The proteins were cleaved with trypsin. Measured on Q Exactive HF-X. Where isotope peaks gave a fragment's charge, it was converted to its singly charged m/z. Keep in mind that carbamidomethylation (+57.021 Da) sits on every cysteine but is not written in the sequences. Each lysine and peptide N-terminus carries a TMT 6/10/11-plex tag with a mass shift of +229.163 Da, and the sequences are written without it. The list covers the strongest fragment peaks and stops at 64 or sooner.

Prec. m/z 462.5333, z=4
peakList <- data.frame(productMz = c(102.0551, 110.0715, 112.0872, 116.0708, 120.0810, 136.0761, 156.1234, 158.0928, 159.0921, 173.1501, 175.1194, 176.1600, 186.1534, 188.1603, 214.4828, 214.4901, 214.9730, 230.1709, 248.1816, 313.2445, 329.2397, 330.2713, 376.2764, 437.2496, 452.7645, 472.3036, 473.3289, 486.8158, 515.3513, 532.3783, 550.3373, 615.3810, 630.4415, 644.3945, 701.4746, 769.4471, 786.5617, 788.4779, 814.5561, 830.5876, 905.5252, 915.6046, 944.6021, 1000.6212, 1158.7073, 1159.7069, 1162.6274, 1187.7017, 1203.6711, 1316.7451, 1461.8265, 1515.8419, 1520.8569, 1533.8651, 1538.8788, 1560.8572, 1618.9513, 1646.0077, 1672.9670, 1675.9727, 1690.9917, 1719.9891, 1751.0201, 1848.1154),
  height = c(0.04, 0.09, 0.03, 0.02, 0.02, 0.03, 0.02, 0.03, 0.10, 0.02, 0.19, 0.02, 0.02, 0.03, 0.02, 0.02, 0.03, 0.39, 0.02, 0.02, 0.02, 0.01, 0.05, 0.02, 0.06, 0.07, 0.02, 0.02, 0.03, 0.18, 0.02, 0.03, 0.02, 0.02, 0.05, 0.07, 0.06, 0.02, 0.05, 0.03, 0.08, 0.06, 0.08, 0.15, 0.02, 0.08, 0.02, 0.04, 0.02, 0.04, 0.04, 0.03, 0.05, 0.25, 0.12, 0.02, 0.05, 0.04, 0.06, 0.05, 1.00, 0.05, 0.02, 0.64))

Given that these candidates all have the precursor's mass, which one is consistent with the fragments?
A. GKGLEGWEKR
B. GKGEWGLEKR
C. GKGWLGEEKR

A (GKGLEGWEKR). Per candidate, the matched b and y ions number 8 for A, 5 for B and 6 for C.

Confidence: secure, 99%
Peak assignments:
* 175.1194 = y(1)
* 532.3783 = y(2)
* 452.7645 = y(5)++
* 1203.6711 = y(8)
* 701.4746 = b(3)
* 814.5561 = b(4)
* 472.3036 = b(5)++
* 1000.6212 = b(6)
* 158.0928 = y(1)-NH3
* 515.3513 = y(2)-NH3
* 644.3945 = y(3)-NH3
* 786.5617 = a(4)
* 102.0551 = E immonium
* 112.0872 = R-NH3 immonium
* 159.0921 = W immonium
* 230.1709 = whole tag